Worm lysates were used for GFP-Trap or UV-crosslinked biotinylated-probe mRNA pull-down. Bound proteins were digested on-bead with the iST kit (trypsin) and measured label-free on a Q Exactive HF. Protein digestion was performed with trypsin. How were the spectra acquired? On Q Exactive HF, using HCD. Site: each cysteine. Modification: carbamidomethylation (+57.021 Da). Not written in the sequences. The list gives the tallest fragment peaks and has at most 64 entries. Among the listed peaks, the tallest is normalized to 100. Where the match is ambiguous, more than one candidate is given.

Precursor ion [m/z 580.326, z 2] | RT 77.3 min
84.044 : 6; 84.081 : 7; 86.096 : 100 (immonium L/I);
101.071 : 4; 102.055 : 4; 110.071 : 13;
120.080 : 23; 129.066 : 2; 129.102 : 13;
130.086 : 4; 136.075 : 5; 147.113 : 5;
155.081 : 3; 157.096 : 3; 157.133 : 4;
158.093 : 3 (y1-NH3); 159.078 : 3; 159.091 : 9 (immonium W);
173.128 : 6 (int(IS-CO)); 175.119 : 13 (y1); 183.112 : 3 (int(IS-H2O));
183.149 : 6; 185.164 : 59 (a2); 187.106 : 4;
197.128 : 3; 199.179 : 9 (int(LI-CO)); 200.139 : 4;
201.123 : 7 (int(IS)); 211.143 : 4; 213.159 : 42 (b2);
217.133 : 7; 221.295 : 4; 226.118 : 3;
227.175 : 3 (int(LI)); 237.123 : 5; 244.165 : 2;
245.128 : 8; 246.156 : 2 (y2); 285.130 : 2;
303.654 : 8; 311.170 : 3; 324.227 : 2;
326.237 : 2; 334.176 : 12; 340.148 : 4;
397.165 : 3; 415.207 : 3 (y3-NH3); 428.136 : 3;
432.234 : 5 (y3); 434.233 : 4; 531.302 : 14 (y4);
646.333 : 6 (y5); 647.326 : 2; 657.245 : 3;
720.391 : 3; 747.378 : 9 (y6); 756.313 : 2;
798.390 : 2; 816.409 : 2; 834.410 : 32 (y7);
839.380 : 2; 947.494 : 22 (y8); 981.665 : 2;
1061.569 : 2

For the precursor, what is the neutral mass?
Taking the proton mass 1.00728 off the m/z and then multiplying by 2 gives 1158.637 Da.

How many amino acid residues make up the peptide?
The peptide has 10 residues.

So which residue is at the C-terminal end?
Arginine, symbol R.

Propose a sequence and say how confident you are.
VLISTDVWAR
Match probability: 99%
Alternative assignments: none in contention

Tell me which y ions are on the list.
y1, y2, y3, y4, y5, y6, y7 and y8.

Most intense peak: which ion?
That peak, m/z 86.096, is immonium L/I: the immonium ion of leucine or isoleucine.

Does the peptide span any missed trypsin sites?
None.